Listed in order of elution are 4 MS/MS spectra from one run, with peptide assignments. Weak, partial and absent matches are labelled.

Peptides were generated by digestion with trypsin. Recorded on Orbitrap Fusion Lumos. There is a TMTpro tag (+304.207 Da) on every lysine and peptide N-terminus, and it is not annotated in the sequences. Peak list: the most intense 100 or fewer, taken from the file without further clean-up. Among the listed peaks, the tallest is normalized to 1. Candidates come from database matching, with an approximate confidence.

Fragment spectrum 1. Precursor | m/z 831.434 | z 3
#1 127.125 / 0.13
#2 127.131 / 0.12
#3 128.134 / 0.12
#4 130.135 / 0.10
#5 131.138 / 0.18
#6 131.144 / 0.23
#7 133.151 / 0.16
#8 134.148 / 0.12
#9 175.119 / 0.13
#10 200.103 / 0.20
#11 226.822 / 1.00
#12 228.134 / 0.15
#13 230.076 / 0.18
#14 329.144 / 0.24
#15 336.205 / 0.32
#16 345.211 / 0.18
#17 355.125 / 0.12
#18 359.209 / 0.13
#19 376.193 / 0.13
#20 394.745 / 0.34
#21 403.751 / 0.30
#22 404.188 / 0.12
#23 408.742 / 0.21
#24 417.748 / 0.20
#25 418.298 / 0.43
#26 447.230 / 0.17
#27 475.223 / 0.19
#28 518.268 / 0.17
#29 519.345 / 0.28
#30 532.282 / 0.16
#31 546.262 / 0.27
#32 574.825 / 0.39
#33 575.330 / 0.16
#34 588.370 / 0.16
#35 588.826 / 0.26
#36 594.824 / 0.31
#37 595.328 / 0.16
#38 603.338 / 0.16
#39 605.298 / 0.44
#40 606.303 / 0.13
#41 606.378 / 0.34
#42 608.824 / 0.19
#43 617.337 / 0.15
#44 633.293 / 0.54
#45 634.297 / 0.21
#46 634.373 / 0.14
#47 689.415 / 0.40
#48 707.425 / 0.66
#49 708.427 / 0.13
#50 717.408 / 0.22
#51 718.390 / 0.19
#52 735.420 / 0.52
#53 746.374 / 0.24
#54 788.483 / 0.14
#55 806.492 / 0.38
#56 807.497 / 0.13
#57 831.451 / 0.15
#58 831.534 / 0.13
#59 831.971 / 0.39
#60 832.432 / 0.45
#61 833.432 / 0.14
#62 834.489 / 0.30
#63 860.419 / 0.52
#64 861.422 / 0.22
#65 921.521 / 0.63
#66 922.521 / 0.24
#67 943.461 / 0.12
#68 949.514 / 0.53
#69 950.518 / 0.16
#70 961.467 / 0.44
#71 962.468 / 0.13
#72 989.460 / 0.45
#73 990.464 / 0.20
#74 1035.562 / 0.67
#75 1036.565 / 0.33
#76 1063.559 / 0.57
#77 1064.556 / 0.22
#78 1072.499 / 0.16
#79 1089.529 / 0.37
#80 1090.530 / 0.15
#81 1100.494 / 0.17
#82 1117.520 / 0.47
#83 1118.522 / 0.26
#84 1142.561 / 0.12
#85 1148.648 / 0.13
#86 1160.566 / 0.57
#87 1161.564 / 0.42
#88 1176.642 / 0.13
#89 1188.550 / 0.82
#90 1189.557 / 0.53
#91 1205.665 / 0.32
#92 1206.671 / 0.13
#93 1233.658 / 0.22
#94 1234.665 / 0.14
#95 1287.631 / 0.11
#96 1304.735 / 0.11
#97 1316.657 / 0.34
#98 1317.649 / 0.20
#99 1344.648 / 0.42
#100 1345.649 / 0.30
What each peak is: y1 +R (175.12); y3 +NS[+27.9949] (404.19); y4 +A (475.22); y5 +A (546.26); y6 +S (633.29); y7 +L (746.37); y8 +N (860.42); y9 +E (989.46); y10 +Q (1117.52); y11 +A (1188.55); y12 +V (1287.63); y13 +G (1344.65); b1 +L (418.30); b2 +T (519.35); b3 +S (606.38); b4 +T (707.43); b5 +V (806.49); b6 +D (921.52); b7 +N (1035.56); b8 +L (1148.65); b9 +G (1205.67); b10 +V (1304.74); y10-NH3 (1100.49); b3-H2O (588.37); b4-H2O (689.42); b5-H2O (788.48); internal-AQ (200.10); internal-NL (228.13); internal-DN (230.08); internal-VDN (329.14); tag reporter (127.13); tag reporter (127.13); tag reporter (128.13); tag reporter (130.14); tag reporter (131.14); tag reporter (131.14); tag reporter (133.15); tag reporter (134.15); y6 M+1 (634.30); b4 M+1 (708.43); b5 M+1 (807.50); y8 M+1 (861.42); b6 M+1 (922.52); y9 M+1 (990.46); b7 M+1 (1036.57); y10 M+1 (1118.52); y11 M+1 (1189.56); b9 M+1 (1206.67); y13 M+1 (1345.65)
Call: LTSTVDNLGVAQENLSAANS[+27.9949]R, tentative, 45%; LTSTVDNLGVAQENLS[+27.9949]AANSR, tentative, 40%

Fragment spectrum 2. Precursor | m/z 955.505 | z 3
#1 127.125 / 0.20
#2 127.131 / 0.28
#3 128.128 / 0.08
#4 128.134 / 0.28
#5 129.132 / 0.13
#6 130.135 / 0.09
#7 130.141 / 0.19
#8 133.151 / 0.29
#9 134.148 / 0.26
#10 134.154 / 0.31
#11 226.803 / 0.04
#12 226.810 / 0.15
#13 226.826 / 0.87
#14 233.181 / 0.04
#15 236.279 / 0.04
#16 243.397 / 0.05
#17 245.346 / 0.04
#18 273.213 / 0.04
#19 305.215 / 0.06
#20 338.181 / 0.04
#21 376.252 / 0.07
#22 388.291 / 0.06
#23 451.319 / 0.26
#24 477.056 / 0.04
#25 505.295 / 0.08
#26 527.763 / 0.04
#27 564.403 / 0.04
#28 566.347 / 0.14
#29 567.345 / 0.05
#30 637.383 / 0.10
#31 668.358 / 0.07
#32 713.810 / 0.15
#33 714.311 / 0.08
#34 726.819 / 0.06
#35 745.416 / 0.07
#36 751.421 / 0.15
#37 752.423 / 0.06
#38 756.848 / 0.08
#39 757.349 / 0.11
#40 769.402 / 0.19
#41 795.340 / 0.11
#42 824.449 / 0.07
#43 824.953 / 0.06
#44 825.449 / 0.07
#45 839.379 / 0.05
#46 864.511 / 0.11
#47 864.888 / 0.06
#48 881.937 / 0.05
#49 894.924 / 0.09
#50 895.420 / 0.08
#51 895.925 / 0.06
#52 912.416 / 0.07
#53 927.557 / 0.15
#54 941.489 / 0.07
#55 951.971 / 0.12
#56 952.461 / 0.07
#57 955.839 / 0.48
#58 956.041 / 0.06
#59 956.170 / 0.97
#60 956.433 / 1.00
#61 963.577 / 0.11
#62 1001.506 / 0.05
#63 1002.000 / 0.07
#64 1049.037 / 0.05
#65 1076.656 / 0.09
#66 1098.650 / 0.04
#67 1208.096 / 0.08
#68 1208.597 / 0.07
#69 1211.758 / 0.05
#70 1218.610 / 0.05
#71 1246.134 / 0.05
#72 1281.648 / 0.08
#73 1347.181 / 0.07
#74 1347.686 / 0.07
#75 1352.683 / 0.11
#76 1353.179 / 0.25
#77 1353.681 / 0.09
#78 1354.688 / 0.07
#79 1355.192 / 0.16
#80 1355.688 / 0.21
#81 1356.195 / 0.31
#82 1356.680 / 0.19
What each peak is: y1 +K (451.32); y2 +D (566.35); y3 +A (637.38); y4 +N (751.42); y5 +L (864.51); y6 +V (963.58); y7 +I (1076.66); y10(2+) +D[+21.9819]YI (745.42); y12(2+) +TG (824.45); b1 +A (376.25); b2 +E (505.30); b3 +Y (668.36); b4 +T (769.40); b11(2+) (756.85); b13(2+) +YI (894.92); intact tag (305.22); tag reporter (127.13); tag reporter (127.13); tag reporter (128.13); tag reporter (128.13); tag reporter (129.13); tag reporter (130.14); tag reporter (130.14); tag reporter (133.15); tag reporter (134.15); tag reporter (134.15); y4 M+1 (752.42); b11(2+) M+1 (757.35); y12(2+) M+1 (824.95); y12(2+) M+2 (825.45); b13(2+) M+1 (895.42); b13(2+) M+2 (895.93)
Call: AEYTPHVDTGDYIIVLNADK and a sodium ion in place of a proton (+21.982 Da), position not fixed by the fragments, good, 90%

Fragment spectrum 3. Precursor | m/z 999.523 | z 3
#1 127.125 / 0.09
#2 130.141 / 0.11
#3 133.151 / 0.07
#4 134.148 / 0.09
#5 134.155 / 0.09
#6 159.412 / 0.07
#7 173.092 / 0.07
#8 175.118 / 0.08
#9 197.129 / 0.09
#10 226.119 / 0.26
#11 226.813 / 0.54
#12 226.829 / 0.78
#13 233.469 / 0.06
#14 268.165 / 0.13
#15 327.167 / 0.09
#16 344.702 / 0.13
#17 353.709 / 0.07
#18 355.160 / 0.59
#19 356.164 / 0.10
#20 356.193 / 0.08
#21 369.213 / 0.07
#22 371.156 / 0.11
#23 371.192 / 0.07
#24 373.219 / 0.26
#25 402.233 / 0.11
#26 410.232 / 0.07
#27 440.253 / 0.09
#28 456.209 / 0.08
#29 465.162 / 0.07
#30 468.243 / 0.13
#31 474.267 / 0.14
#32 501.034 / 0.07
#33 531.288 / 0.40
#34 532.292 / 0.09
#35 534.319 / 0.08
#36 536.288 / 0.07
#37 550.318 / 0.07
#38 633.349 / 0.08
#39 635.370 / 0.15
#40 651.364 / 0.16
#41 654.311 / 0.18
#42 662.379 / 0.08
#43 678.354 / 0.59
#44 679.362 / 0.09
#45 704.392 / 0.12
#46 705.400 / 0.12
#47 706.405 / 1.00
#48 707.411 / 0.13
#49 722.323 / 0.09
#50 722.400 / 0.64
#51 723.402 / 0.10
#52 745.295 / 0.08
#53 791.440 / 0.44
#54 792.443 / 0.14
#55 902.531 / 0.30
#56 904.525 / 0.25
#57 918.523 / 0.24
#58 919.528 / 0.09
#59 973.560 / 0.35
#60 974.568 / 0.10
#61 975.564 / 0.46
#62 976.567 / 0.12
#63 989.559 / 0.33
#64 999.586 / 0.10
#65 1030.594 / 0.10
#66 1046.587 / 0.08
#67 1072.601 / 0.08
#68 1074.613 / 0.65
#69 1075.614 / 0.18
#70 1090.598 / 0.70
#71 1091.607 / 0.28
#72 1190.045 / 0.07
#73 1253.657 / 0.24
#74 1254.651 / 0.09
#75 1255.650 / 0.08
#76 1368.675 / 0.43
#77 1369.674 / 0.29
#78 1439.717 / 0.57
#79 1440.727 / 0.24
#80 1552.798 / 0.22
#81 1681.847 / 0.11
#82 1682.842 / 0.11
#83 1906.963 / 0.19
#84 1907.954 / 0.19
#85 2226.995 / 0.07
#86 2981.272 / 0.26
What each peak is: y1 +R (175.12); y3 +PT (373.22); y4 +T (474.27); y5 +G (531.29); y6 +F (678.35); y7 +I (791.44); y8 +I (904.53); y9 +A (975.56); y10 +D (1090.60); y11 +Y (1253.66); y12 +D (1368.68); y13 +A (1439.72); y14 +L (1552.80); y15 +E (1681.85); b2 +TQ (534.32); b3 +T (635.37); b4 +A (706.41); b6 +PV (902.53); b7 +A (973.56); b8 +T (1074.61); b15 (1906.96); y3-NH3 (356.19); internal-TA (173.09); internal-PV (197.13); internal-APV (268.17); internal-TAPV (369.21); internal-P[+15.9949]QE (371.16); internal-QEL (371.19); internal-ADYD (465.16); tag reporter (127.13); tag reporter (130.14); tag reporter (133.15); tag reporter (134.15); tag reporter (134.16); y5 M+1 (532.29); y6 M+1 (679.36); b4 M+1 (707.41); y7 M+1 (792.44); b7 M+1 (974.57); y9 M+1 (976.57); b8 M+1 (1075.61); y10 M+1 (1091.61); y11 M+1 (1254.65); y11 M+2 (1255.65); y12 M+1 (1369.67); y13 M+1 (1440.73); y15 M+1 (1682.84); b15 M+1 (1907.95)
Call: TQTAPVATP[+15.9949]QELADYDAIIFGTPTR, speculative, 35%; TQTAP[+15.9949]VATPQELADYDAIIFGTPTR, speculative, 5%

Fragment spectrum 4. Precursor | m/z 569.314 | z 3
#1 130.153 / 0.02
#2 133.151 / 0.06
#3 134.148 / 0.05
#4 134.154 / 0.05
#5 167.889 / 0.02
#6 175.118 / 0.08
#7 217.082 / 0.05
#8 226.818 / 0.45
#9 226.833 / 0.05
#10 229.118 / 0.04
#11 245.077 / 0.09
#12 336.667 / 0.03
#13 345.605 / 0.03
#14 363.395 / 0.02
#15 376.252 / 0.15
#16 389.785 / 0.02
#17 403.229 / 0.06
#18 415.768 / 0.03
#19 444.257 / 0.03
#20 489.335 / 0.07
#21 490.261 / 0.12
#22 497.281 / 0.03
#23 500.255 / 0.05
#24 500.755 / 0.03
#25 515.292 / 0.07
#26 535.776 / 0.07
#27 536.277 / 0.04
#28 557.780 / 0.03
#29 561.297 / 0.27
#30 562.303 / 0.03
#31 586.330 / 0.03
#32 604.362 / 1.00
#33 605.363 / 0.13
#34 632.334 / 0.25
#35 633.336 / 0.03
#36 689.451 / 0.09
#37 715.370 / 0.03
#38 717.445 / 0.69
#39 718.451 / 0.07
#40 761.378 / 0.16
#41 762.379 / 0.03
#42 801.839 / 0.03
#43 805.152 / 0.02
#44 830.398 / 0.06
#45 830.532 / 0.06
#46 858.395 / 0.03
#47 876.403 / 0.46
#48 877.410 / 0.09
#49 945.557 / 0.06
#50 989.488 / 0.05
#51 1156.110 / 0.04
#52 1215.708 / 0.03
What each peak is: y1 +R (175.12); y3 +S[+27.9949]I (403.23); y4 +S (490.26); y5 +A (561.30); y6 +A (632.33); y7 +E (761.38); y8 +D (876.40); y9 +I (989.49); b1 +A (376.25); b2 +I (489.34); b3 +D (604.36); b4 +L (717.45); b5 +I (830.53); b6 +D (945.56); y8-H2O (858.40); a4 (689.45); internal-DE-CO (217.08); internal-ID (229.12); internal-DE (245.08); tag reporter (133.15); tag reporter (134.15); tag reporter (134.15); y5 M+1 (562.30); b3 M+1 (605.36); y6 M+1 (633.34); b4 M+1 (718.45); y7 M+1 (762.38); y8 M+1 (877.41)
Call: AIDLIDEAASS[+27.9949]IR, good, 85%
PTMs: formylation on S11
Formula: C67[13C]7H125N17[15N]2O26
Intensity explained: 77%
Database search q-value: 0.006
Order not fixed by the main ion series: S11-I12